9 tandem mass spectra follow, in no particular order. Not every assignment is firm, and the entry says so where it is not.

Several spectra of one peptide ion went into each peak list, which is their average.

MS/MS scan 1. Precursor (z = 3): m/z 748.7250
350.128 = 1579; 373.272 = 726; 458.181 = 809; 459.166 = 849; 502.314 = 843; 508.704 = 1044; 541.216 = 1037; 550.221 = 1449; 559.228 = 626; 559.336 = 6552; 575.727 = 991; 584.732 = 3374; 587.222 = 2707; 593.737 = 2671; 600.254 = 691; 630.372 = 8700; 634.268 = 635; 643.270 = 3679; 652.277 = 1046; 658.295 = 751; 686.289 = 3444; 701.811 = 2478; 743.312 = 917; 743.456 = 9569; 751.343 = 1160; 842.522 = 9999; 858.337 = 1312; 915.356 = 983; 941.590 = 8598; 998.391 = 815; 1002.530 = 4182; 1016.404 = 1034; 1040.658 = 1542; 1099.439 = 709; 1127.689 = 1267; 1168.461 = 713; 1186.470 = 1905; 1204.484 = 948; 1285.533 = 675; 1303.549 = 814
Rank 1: VQDDEVGDGTTSVVVLAGELLK, probability 0.99
Mods: none
Fragment assignments:
350.128 = 1579 = n/a; 373.272 = 726 = y3; 458.181 = 809 = b4; 459.166 = 849 = int DDEV; 502.314 = 843 = y4; 508.704 = 1044 = n/a; 541.216 = 1037 = n/a; 550.221 = 1449 = n/a; 559.228 = 626 = a5; 559.336 = 6552 = y5; 575.727 = 991 = n/a; 584.732 = 3374 = n/a; 587.222 = 2707 = b5; 593.737 = 2671 = n/a; 600.254 = 691 = n/a; 630.372 = 8700 = y6; 634.268 = 635 = n/a; 643.270 = 3679 = n/a; 652.277 = 1046 = n/a; 658.295 = 751 = a6; 686.289 = 3444 = b6; 701.811 = 2478 = n/a; 743.312 = 917 = b7; 743.456 = 9569 = y7; 751.343 = 1160 = n/a; 842.522 = 9999 = y8; 858.337 = 1312 = b8; 915.356 = 983 = b9; 941.590 = 8598 = y9; 998.391 = 815 = b10-H2O; 1002.530 = 4182 = n/a; 1016.404 = 1034 = b10; 1040.658 = 1542 = y10; 1099.439 = 709 = b11-H2O; 1127.689 = 1267 = y11; 1168.461 = 713 = n/a; 1186.470 = 1905 = b12-H2O; 1204.484 = 948 = b12; 1285.533 = 675 = b13-H2O; 1303.549 = 814 = b13

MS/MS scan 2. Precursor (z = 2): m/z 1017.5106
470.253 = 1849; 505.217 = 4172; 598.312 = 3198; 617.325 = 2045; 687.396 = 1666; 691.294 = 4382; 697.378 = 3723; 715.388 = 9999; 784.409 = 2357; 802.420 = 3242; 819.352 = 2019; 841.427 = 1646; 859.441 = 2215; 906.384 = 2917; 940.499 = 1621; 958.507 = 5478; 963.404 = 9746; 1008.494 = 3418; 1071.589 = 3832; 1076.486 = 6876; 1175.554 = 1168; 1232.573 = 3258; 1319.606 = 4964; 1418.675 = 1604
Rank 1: VSSLTQVSGVLGSQWGDEGK, probability 0.99
Mods: none
Fragment assignments:
470.253 = 1849 = b5-H2O; 505.217 = 4172 = y5; 598.312 = 3198 = b6-H2O; 617.325 = 2045 = n/a; 687.396 = 1666 = a7; 691.294 = 4382 = y6; 697.378 = 3723 = b7-H2O; 715.388 = 9999 = b7; 784.409 = 2357 = b8-H2O; 802.420 = 3242 = b8; 819.352 = 2019 = y7; 841.427 = 1646 = b9-H2O; 859.441 = 2215 = b9; 906.384 = 2917 = y8; 940.499 = 1621 = b10-H2O; 958.507 = 5478 = b10; 963.404 = 9746 = y9; 1008.494 = 3418 = p-H2O 2+; 1071.589 = 3832 = b11; 1076.486 = 6876 = y10; 1175.554 = 1168 = y11; 1232.573 = 3258 = y12; 1319.606 = 4964 = y13; 1418.675 = 1604 = y14

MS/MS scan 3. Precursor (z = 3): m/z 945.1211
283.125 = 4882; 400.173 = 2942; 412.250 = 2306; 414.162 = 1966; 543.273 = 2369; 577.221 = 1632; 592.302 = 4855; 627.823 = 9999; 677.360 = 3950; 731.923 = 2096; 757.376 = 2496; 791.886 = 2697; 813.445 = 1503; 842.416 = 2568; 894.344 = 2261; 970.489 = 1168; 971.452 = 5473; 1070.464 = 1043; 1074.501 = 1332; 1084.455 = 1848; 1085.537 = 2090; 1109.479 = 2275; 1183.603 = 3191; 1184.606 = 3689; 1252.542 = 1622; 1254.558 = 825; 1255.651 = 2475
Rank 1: VALQSEDVELVAVNDPFITTDYMTY, probability 0.90
Mods: none
Fragment assignments:
283.125 = 4882 = y2; 400.173 = 2942 = int AVND; 412.250 = 2306 = b4; 414.162 = 1966 = y3; 543.273 = 2369 = n/a; 577.221 = 1632 = y4; 592.302 = 4855 = n/a; 627.823 = 9999 = n/a; 677.360 = 3950 = n/a; 731.923 = 2096 = n/a; 757.376 = 2496 = n/a; 791.886 = 2697 = n/a; 813.445 = 1503 = n/a; 842.416 = 2568 = b8; 894.344 = 2261 = y7; 970.489 = 1168 = n/a; 971.452 = 5473 = b9; 1070.464 = 1043 = n/a; 1074.501 = 1332 = n/a; 1084.455 = 1848 = n/a; 1085.537 = 2090 = n/a; 1109.479 = 2275 = n/a; 1183.603 = 3191 = b11; 1184.606 = 3689 = b11 iso1; 1252.542 = 1622 = n/a; 1254.558 = 825 = n/a; 1255.651 = 2475 = n/a

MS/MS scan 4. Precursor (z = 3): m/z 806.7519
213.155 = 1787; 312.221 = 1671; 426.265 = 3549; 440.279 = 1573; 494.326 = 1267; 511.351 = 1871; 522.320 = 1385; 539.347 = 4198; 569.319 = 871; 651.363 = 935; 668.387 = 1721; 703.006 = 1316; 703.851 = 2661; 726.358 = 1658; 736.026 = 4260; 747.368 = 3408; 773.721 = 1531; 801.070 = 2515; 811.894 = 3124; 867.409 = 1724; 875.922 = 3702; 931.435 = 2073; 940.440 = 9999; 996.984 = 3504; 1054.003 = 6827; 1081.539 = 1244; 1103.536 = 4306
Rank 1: VLVNIEQQ[Deamidated]SPDIAQGVHGHFTK, probability 0.75 / VLVNIEQ[Deamidated]QSPDIAQGVHGHFTK, probability 0.15
The fragments leave the site open.
Fragment assignments (best match):
213.155 = 1787 = b2; 312.221 = 1671 = b3; 426.265 = 3549 = b4; 440.279 = 1573 = int LVNI; 494.326 = 1267 = n/a; 511.351 = 1871 = a5; 522.320 = 1385 = b5-NH3; 539.347 = 4198 = b5; 569.319 = 871 = n/a; 651.363 = 935 = b6-NH3; 668.387 = 1721 = b6; 703.006 = 1316 = y19 3+; 703.851 = 2661 = y13 2+; 726.358 = 1658 = y6; 736.026 = 4260 = y20 3+; 747.368 = 3408 = y14 2+; 773.721 = 1531 = y21 3+; 801.070 = 2515 = p-NH3 3+; 811.894 = 3124 = y15 2+; 867.409 = 1724 = y16-NH3 2+; 875.922 = 3702 = y16 2+; 931.435 = 2073 = y17-H2O 2+; 940.440 = 9999 = y17 2+; 996.984 = 3504 = y18 2+; 1054.003 = 6827 = y19 2+; 1081.539 = 1244 = y10; 1103.536 = 4306 = y20 2+

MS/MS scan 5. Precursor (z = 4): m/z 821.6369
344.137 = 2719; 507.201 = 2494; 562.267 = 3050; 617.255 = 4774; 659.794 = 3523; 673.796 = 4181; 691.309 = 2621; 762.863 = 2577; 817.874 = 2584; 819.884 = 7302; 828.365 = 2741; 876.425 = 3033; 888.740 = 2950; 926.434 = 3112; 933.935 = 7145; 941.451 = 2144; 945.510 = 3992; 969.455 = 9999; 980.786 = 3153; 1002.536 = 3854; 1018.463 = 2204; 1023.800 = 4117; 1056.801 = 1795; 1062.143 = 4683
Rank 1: VDEYITHNM[Oxidation]NLADINDAFHLLHEGGC[Carbamidomethyl]LR, probability 0.99
Mods: oxidation on M9 and carbamidomethylation on C26
Fragment assignments:
344.137 = 2719 = b3; 507.201 = 2494 = b4; 562.267 = 3050 = y5; 617.255 = 4774 = b10 2+; 659.794 = 3523 = n/a; 673.796 = 4181 = b11 2+; 691.309 = 2621 = y6; 762.863 = 2577 = y13 2+; 817.874 = 2584 = n/a; 819.884 = 7302 = y14 2+; 828.365 = 2741 = y7; 876.425 = 3033 = y15 2+; 888.740 = 2950 = y23 3+; 926.434 = 3112 = y24 3+; 933.935 = 7145 = y16 2+; 941.451 = 2144 = y8; 945.510 = 3992 = n/a; 969.455 = 9999 = y17 2+; 980.786 = 3153 = y25 3+; 1002.536 = 3854 = n/a; 1018.463 = 2204 = n/a; 1023.800 = 4117 = y26 3+; 1056.801 = 1795 = n/a; 1062.143 = 4683 = y27 3+

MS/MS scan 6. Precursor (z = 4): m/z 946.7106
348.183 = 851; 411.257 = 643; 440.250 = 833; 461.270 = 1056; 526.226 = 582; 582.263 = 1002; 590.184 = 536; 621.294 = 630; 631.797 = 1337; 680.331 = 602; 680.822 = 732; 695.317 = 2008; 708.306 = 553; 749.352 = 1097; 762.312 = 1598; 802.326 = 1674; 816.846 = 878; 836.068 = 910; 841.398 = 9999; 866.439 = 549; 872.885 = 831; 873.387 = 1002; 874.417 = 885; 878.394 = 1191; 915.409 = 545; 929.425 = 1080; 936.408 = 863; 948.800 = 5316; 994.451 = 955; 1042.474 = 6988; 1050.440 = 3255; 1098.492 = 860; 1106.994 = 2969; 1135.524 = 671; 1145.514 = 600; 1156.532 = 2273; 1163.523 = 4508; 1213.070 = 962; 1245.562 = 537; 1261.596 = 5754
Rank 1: YALIC[Carbamidomethyl]QEN[Deamidated]GLVPIVEPEILTDGGHDIGTC[Carbamidomethyl]AAATER, probability 0.90
Mods: carbamidomethylation on C5, deamidation on N8 and carbamidomethylation on C29
Fragment assignments:
348.183 = 851 = b3; 411.257 = 643 = n/a; 440.250 = 833 = n/a; 461.270 = 1056 = b4; 526.226 = 582 = n/a; 582.263 = 1002 = y17 3+; 590.184 = 536 = n/a; 621.294 = 630 = b5; 631.797 = 1337 = n/a; 680.331 = 602 = n/a; 680.822 = 732 = n/a; 695.317 = 2008 = y20 3+; 708.306 = 553 = y14 2+; 749.352 = 1097 = b6; 762.312 = 1598 = n/a; 802.326 = 1674 = n/a; 816.846 = 878 = n/a; 836.068 = 910 = n/a; 841.398 = 9999 = y24 3+; 866.439 = 549 = n/a; 872.885 = 831 = y17 2+; 873.387 = 1002 = y17 2+ iso1; 874.417 = 885 = y25 3+; 878.394 = 1191 = b7; 915.409 = 545 = n/a; 929.425 = 1080 = y18 2+; 936.408 = 863 = y9; 948.800 = 5316 = n/a; 994.451 = 955 = n/a; 1042.474 = 6988 = y20 2+; 1050.440 = 3255 = b9; 1098.492 = 860 = y21-NH3 2+; 1106.994 = 2969 = y21 2+; 1135.524 = 671 = a10; 1145.514 = 600 = b10-H2O; 1156.532 = 2273 = y22 2+; 1163.523 = 4508 = b10; 1213.070 = 962 = y23 2+; 1245.562 = 537 = b11-NH3; 1261.596 = 5754 = y24 2+

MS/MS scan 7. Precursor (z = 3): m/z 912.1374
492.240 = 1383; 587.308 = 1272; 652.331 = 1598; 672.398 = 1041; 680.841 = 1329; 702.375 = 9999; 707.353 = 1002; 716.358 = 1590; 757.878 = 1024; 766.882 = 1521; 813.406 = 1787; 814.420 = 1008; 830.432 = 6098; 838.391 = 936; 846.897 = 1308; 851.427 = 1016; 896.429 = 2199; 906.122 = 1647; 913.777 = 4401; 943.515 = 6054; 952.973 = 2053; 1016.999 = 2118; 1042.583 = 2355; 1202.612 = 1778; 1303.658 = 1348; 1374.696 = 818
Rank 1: TVKPFVN[Deamidated]GGASGMLATC[Carbamidomethyl]VIQPIDMVK, probability 0.90
Mods: deamidation on N7 and carbamidomethylation on C17
Fragment assignments:
492.240 = 1383 = y4; 587.308 = 1272 = y5-H2O; 652.331 = 1598 = y11 2+; 672.398 = 1041 = b6; 680.841 = 1329 = b14 2+; 702.375 = 9999 = y6; 707.353 = 1002 = b15-H2O 2+; 716.358 = 1590 = b15 2+; 757.878 = 1024 = b16-H2O 2+; 766.882 = 1521 = b16 2+; 813.406 = 1787 = y7-NH3; 814.420 = 1008 = y7-NH3 iso1; 830.432 = 6098 = y7; 838.391 = 936 = n/a; 846.897 = 1308 = b17 2+; 851.427 = 1016 = n/a; 896.429 = 2199 = b18 2+; 906.122 = 1647 = p-H2O 3+; 913.777 = 4401 = n/a; 943.515 = 6054 = y8; 952.973 = 2053 = b19 2+; 1016.999 = 2118 = b20 2+; 1042.583 = 2355 = y9; 1202.612 = 1778 = y10; 1303.658 = 1348 = y11; 1374.696 = 818 = y12

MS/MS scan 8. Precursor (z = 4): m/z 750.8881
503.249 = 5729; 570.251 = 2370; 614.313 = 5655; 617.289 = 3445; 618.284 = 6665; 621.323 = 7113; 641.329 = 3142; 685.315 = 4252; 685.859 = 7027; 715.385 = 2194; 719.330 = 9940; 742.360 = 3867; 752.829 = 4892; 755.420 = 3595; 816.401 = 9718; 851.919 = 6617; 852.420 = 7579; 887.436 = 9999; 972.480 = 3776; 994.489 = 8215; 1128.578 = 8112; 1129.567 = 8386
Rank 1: VVGIDLGTTNSAVAAMEGGKPTIVTN[Deamidated]AEGAR, probability 0.90
Mods: deamidation on N26
Fragment assignments:
503.249 = 5729 = y5; 570.251 = 2370 = n/a; 614.313 = 5655 = n/a; 617.289 = 3445 = n/a; 618.284 = 6665 = y6; 621.323 = 7113 = n/a; 641.329 = 3142 = n/a; 685.315 = 4252 = n/a; 685.859 = 7027 = n/a; 715.385 = 2194 = n/a; 719.330 = 9940 = y7; 742.360 = 3867 = y15-NH3 2+; 752.829 = 4892 = n/a; 755.420 = 3595 = b8; 816.401 = 9718 = y16 2+; 851.919 = 6617 = y17 2+; 852.420 = 7579 = y17 2+ iso1; 887.436 = 9999 = y18 2+; 972.480 = 3776 = y20 2+; 994.489 = 8215 = n/a; 1128.578 = 8112 = b12; 1129.567 = 8386 = y11

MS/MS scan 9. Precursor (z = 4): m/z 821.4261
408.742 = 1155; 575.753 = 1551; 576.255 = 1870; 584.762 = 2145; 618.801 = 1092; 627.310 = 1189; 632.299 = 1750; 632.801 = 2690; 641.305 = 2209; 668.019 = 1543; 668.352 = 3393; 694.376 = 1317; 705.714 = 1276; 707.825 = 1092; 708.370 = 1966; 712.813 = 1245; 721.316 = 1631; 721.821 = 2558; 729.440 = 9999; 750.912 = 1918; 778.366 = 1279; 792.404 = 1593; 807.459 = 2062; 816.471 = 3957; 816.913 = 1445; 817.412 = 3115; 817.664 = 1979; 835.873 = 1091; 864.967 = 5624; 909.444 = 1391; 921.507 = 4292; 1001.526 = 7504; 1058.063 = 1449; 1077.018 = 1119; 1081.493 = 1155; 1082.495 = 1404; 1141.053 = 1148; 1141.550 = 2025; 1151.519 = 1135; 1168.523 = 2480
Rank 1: VFHPNINSN[Deamidated]GSIC[Carbamidomethyl]LDILKEQWSPALTISK, probability 0.95
Mods: deamidation on N9 and carbamidomethylation on C13
Fragment assignments:
408.742 = 1155 = y8 2+; 575.753 = 1551 = b11-H2O 2+; 576.255 = 1870 = b11-NH3 2+; 584.762 = 2145 = b11 2+; 618.801 = 1092 = n/a; 627.310 = 1189 = n/a; 632.299 = 1750 = b12-H2O 2+; 632.801 = 2690 = b12-NH3 2+; 641.305 = 2209 = b12 2+; 668.019 = 1543 = y17 3+; 668.352 = 3393 = y17 3+ iso1; 694.376 = 1317 = y12 2+; 705.714 = 1276 = y18 3+; 707.825 = 1092 = n/a; 708.370 = 1966 = b6; 712.813 = 1245 = b13-NH3 2+; 721.316 = 1631 = b13 2+; 721.821 = 2558 = b13 2+ iso1; 729.440 = 9999 = y7; 750.912 = 1918 = y13 2+; 778.366 = 1279 = n/a; 792.404 = 1593 = n/a; 807.459 = 2062 = y14 2+; 816.471 = 3957 = y8; 816.913 = 1445 = p-H2O 4+; 817.412 = 3115 = n/a; 817.664 = 1979 = n/a; 835.873 = 1091 = n/a; 864.967 = 5624 = y15 2+; 909.444 = 1391 = b8; 921.507 = 4292 = y16 2+; 1001.526 = 7504 = y17 2+; 1058.063 = 1449 = y18 2+; 1077.018 = 1119 = b19 2+; 1081.493 = 1155 = b10; 1082.495 = 1404 = b10 iso1; 1141.053 = 1148 = b20 2+; 1141.550 = 2025 = b20 2+ iso1; 1151.519 = 1135 = n/a; 1168.523 = 2480 = b11

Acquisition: Organism(s): Zea mays. Fragmentation | CID.